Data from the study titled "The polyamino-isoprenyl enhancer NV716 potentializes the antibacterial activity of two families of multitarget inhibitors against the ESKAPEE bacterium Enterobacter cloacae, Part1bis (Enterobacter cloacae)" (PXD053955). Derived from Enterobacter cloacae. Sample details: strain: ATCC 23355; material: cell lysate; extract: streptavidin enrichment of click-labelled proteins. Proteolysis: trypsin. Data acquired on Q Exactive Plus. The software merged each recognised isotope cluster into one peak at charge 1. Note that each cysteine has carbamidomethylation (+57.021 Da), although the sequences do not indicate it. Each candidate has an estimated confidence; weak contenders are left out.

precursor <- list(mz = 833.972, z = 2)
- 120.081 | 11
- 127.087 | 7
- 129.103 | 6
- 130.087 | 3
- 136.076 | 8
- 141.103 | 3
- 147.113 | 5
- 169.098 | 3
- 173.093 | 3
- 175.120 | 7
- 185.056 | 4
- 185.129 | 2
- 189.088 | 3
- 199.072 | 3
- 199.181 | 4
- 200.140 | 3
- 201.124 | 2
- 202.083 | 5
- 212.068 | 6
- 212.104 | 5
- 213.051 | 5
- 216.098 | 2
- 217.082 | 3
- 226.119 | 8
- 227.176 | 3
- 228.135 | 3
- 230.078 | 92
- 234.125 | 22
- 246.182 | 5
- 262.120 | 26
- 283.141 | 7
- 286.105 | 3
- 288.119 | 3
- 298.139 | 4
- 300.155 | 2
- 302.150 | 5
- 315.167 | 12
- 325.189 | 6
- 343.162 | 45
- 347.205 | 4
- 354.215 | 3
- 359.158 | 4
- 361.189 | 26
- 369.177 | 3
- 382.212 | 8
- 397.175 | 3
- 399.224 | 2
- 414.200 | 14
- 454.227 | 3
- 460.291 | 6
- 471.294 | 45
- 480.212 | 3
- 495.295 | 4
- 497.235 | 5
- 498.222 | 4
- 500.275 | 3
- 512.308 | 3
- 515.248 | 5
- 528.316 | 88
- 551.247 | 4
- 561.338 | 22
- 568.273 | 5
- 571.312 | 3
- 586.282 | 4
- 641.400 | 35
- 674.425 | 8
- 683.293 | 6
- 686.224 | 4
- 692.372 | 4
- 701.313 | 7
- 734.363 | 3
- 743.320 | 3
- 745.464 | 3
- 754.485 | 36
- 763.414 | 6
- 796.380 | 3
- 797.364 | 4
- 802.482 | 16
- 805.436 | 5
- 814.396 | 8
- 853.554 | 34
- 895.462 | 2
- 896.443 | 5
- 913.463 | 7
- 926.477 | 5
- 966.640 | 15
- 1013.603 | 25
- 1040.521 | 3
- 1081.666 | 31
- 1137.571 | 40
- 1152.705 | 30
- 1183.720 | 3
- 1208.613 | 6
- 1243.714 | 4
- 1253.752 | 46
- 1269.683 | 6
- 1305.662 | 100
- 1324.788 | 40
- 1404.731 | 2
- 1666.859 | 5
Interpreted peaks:
- b2, 230.08
- y5, 528.32
- y12, 1253.75
- b3, 343.16
- y4, 471.29
- y13, 1324.79
- y7, 754.49
- y6, 641.40
- y8, 853.55
- y10, 1081.67
- y11, 1152.71
- y9, 966.64
- b4, 414.20
- a3, 315.17
- internal GPQV, 382.21
- b8, 814.40
- internal PQ, 226.12
- b9, 913.46
- b7, 701.31
- internal GPQ, 283.14
- b2-H2O, 212.07
- y1-H2O, 129.10
- internal PQV, 325.19
- b5-H2O, 497.24
- b2-NH3, 213.05
- b5, 515.25
- a2, 202.08
- y2, 246.18
- y1, 147.11
- b6-H2O, 568.27
- b9-NH3, 896.44
- internal LL-CO, 199.18
- b5-NH3, 498.22
- b8-NH3, 797.36
- b6, 586.28
- internal ATAD, 359.16
- internal NI, 228.14
- b8-H2O, 796.38
- b4-NH3, 397.18
- y1-NH3, 130.09
- internal TAD, 288.12
- internal AT, 173.09
- internal LL, 227.18
- internal NI-CO, 200.14
- internal ADIV, 399.22
- internal IA, 185.13
- b9-H2O, 895.46
- internal ADI, 300.16
- b14-NH3, 1404.73
Call: DNIATADIVLLGPQVK [99%]
Formula: C74H127N19O24; Matched intensity: 61%; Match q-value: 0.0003; Precursor neutral mass: 1665.929 Da; Residues whose order the peaks leave open: D1-N2, P13-Q14